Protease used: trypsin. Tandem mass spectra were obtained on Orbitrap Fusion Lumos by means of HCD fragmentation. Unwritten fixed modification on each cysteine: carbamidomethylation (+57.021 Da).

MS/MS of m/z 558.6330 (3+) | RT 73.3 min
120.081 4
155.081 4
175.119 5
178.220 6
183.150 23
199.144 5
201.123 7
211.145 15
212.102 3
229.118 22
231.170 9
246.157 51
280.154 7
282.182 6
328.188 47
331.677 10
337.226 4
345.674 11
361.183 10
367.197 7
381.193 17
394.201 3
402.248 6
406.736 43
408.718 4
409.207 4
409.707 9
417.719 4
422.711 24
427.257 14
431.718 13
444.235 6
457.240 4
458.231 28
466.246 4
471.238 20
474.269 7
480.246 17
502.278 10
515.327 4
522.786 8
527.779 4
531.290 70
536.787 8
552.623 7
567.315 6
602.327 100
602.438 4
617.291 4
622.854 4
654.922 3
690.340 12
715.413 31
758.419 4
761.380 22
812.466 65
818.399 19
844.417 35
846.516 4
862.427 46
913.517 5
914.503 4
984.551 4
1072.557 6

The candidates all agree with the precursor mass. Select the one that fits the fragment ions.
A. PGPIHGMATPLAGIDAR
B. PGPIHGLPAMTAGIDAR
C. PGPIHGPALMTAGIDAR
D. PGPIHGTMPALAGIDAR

PGPIHGMATPLAGIDAR, choice A.

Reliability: confident
Peaks accounted for: 155.081 b2; 175.119 y1; 183.150 PI-CO internal; 201.123 ID-CO internal; 211.145 PI internal; 229.118 ID internal; 246.157 y2; 280.154 b6++; 282.182 PLA internal; 345.674 b7++; 361.183 y3; 381.193 b8++; 406.736 y8++; 422.711 b9-H2O++; 431.718 b9++; 457.240 y4-NH3; 471.238 b10-H2O++; 474.269 y4; 480.246 b10++; 502.278 b5; 527.779 b11-H2O++; 531.290 y5; 536.787 b11++; 567.315 PLAGID internal; 602.327 y6; 690.340 b7; 715.413 y7; 761.380 b8; 812.466 y8; 844.417 b9-H2O; 862.427 b9; 913.517 y9; 984.551 y10; 1072.557 b11